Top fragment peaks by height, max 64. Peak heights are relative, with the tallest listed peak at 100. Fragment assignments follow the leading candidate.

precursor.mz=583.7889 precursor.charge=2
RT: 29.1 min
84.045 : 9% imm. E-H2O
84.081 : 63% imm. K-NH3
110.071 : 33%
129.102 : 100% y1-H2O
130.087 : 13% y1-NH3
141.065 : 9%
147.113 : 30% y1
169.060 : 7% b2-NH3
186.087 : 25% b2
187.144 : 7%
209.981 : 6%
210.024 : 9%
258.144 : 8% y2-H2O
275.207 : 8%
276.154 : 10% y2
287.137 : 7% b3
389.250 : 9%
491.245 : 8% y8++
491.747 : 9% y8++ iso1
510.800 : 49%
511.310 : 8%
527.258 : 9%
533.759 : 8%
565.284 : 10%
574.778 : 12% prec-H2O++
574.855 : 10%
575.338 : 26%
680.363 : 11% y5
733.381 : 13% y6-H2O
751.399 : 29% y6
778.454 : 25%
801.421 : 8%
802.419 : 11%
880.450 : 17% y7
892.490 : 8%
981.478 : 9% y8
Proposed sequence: ANTEAFKEEK - very strong
Precursor error: +1.5 ppm
Intensity explained: 60%
Backbone bonds with an ion: 6 of 9
Source protein: Protein LTV1 homolog (LTV1, Q7KN79)
Position in protein: 464-473
Stretches of unproven order: A1-N2, F6-E8

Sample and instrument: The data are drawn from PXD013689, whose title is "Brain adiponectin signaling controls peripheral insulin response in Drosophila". The biological source of the sample is Drosophila melanogaster. The sample: material: whole larvae lysate; extract: anti-Myc immunoprecipitation. Protein cleavage by trypsin. Recorded on Q Exactive.